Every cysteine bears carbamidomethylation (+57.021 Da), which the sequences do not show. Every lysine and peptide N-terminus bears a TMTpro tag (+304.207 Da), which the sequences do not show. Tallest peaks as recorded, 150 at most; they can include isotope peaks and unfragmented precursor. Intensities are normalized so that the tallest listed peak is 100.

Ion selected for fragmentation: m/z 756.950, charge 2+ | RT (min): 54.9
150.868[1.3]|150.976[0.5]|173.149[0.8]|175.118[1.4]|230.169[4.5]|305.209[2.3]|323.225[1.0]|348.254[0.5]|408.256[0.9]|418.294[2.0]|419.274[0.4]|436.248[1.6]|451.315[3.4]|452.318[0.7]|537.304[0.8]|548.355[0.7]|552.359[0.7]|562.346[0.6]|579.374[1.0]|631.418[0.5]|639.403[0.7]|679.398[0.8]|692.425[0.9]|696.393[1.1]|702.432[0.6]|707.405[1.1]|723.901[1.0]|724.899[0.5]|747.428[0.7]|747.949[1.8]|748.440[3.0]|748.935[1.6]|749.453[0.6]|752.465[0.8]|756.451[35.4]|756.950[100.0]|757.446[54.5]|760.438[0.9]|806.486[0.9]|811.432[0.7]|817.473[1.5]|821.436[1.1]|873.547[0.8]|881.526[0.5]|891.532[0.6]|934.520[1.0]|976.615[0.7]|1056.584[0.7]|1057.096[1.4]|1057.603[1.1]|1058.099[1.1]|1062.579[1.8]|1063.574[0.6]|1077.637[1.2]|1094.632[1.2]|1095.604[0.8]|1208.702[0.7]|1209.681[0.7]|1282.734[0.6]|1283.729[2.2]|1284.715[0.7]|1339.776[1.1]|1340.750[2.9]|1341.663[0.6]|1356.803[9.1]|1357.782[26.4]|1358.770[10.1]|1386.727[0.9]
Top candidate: MTGLNLQK 0.99
Mods: only the fixed ones | Share of listed intensity explained: 59% | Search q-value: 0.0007 | Protein match: Small ribosomal subunit protein mS22 (MRPS22, P82650) | Residues: 82-89 | Measured neutral mass: 1511.885 Da | Order taken from the database: G3-L4
Assigned peaks: 756.950 -> precursor++ | 757.446 -> precursor++ M+1 | 451.315 -> y1 | 748.440 -> precursor-NH3++ | 305.209 -> intact tag | 747.949 -> precursor-H2O++ | 1062.579 -> b7 | 436.248 -> b1 | 748.935 -> precursor-NH3++ M+1 | 1077.637 -> y7 | 821.436 -> b5 | 707.405 -> b4 | 934.520 -> b6 | 579.374 -> y2 | 408.256 -> a1 | 806.486 -> y4 | 537.304 -> b2 | 976.615 -> y6 | 452.318 -> y1 M+1 | 1063.574 -> b7 M+1 | 562.346 -> y2-NH3

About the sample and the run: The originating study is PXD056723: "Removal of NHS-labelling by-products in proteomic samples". Species listed for the study: Homo sapiens and Bos taurus. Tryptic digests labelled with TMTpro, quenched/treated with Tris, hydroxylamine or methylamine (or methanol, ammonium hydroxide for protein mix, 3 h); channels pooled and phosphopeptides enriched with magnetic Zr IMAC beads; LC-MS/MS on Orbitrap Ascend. Conditions of this sample: strain: Expi293; material: cell line tryptic peptides; treatment: Tris quench. Peptides were generated by digestion with trypsin. Data were collected with HCD fragmentation on Orbitrap Ascend.